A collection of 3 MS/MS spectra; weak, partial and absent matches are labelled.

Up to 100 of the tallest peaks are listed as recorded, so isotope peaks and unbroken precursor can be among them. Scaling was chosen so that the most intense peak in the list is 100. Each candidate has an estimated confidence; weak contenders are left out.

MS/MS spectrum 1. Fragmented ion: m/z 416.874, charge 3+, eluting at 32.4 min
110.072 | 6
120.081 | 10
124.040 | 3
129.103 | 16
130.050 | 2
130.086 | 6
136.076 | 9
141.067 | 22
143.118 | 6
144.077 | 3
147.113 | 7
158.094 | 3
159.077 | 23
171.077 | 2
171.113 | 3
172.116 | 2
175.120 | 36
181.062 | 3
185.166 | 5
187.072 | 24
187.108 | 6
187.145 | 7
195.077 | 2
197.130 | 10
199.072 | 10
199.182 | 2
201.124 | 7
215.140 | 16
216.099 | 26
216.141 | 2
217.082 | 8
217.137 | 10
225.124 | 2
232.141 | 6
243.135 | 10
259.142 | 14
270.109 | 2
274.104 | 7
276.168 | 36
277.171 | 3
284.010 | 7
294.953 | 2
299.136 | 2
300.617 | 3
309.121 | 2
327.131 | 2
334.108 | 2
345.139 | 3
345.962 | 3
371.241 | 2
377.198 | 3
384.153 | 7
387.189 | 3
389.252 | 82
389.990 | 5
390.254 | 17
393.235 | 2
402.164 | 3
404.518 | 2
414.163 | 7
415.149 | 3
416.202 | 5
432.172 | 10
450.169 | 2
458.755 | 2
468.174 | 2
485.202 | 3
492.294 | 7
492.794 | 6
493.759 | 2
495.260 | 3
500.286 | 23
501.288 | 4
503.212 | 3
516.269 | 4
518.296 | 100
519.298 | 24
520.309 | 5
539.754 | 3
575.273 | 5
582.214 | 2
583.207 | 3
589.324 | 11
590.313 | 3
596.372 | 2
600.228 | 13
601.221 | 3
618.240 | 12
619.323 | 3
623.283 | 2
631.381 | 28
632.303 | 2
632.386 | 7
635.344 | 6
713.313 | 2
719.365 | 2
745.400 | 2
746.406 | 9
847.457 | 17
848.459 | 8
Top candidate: GESQTDIEITR, 0.99
Source protein: T-complex protein 1 subunit gamma (CCT3, P49368)
Interpreted peaks:
mz,ion
158.094,y1-NH3
159.077,a2
175.120,y1
187.072,b2
187.145,int(IT-CO)
197.130,int(IT-H2O)
199.072,int(ES-H2O)
215.140,int(IT)
216.099,int(SQ)
216.141,int(IT) iso1
217.082,int(ES)
225.124,int(IE-H2O)
243.135,int(IE)
259.142,y2-NH3
274.104,b3
276.168,y2
277.171,y2 iso1
327.131,int(ESQ-H2O)
345.139,int(ESQ)
371.241,y3-H2O
384.153,b4-H2O
389.252,y3
390.254,y3 iso1
402.164,b4
432.172,int(SQTD)
485.202,b5-H2O
500.286,y4-H2O
501.288,y4-H2O iso1
503.212,b5
518.296,y4
519.298,y4 iso1
600.228,b6-H2O
618.240,b6
631.381,y5
632.386,y5 iso1
713.313,b7-H2O
746.406,y6
847.457,y7
848.459,y7 iso1

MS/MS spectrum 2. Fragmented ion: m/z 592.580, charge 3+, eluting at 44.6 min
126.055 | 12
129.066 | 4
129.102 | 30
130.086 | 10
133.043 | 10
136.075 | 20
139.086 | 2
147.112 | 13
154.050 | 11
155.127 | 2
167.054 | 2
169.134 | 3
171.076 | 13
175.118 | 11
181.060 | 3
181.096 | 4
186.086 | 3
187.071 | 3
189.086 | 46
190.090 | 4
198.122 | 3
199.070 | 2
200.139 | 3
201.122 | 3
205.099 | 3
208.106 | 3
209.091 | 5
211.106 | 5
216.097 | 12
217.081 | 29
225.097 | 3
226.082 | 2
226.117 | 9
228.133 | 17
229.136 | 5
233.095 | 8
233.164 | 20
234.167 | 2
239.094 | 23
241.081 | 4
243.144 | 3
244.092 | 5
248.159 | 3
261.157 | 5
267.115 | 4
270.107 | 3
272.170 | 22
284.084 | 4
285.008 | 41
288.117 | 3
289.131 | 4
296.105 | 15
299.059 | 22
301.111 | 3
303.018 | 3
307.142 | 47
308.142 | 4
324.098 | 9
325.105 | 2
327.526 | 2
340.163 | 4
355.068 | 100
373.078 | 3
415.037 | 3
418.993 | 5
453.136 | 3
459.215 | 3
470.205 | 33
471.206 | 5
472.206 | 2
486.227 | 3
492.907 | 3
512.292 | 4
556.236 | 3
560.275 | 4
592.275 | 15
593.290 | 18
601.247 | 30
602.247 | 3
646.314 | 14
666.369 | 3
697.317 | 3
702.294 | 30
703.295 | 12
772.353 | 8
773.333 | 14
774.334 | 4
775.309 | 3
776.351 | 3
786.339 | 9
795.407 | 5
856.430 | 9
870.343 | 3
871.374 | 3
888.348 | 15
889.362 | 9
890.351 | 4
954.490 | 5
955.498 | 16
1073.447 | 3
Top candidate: SENKN[Deamidated]EGQDATMYC[Carbamidomethyl]K, 0.70; else SEN[Deamidated]KNEGQDATMYC[Carbamidomethyl]K, 0.15; else SENKNEGQDATMYC[Carbamidomethyl]K isolated at M+1, 0.10; else SENKNEGQ[Deamidated]DATMYC[Carbamidomethyl]K, 0.05
Source protein: Neuroplastin (NPTN, Q9Y639)
Interpreted peaks (best match):
mz,ion
129.102,y1-H2O
130.086,y1-NH3
133.043,Imm-C(cam)
136.075,Imm-Y
147.112,y1
189.086,a2
190.090,a2 iso1
199.070,b2-H2O
217.081,b2
270.107,int(DAT-H2O)
288.117,int(DAT)
289.131,y2-H2O
301.111,int(GQD)
307.142,y2
459.215,b4
470.205,y3
471.206,y3 iso1
472.206,y3 iso2
556.236,b5-H2O
601.247,y4
602.247,y4 iso1
702.294,y5
703.295,y5 iso1
773.333,y6
774.334,y6 iso1
888.348,y7
1073.447,y9

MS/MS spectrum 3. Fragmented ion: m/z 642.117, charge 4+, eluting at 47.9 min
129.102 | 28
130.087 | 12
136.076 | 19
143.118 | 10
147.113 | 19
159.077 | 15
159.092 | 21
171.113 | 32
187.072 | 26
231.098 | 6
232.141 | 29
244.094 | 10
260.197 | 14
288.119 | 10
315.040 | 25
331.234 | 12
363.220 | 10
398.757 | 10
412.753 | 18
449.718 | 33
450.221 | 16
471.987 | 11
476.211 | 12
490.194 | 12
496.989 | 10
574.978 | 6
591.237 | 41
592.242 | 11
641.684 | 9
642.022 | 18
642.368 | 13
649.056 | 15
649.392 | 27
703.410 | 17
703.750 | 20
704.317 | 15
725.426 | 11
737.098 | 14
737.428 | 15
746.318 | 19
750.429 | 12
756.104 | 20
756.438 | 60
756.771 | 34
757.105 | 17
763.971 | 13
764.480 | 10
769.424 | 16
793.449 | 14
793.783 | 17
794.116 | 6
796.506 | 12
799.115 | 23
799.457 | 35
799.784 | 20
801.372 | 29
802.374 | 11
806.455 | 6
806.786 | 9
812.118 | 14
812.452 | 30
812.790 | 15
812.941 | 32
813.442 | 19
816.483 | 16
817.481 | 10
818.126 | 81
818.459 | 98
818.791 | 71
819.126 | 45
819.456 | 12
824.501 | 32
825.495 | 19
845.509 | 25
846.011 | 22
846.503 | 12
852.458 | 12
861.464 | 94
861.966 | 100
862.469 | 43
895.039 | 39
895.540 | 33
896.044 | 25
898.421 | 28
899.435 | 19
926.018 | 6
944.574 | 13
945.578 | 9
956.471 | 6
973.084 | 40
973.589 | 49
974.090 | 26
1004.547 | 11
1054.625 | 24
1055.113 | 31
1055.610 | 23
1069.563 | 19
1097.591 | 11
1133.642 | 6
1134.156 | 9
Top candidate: IGEGTYGVVYKARNKLTGEVVALK, 0.99
Source protein: Cyclin-dependent kinase 2 (CDK2, P24941)
Interpreted peaks:
mz,ion
129.102,y1-H2O
130.087,y1-NH3
136.076,Imm-Y
143.118,a2
147.113,y1
171.113,b2
244.094,int(GEG)
260.197,y2
288.119,int(EGT)
331.234,y3
649.056,y18+++
649.392,y18+++ iso1
703.410,y19+++
703.750,y19+++ iso1
737.098,y20+++
737.428,y20+++ iso1
756.104,y21+++
763.971,y14++
769.424,b22+++
799.115,y22+++
799.457,y22+++ iso1
799.784,y22+++ iso2
816.483,y8
817.481,y8 iso1
818.126,y23+++
818.459,y23+++ iso1
818.791,y23+++ iso2
819.126,y23+++ iso3
845.509,y15++
846.011,y15++ iso1
895.039,y16++
895.540,y16++ iso1
896.044,y16++ iso2
926.018,b17++
944.574,y17++
973.084,y18++
973.589,y18++ iso1
974.090,y18++ iso2
1054.625,y19++
1133.642,y21++

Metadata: Sample organism: Homo sapiens. Proteins were proteolysed with trypsin. The experiment used HCD for fragmentation.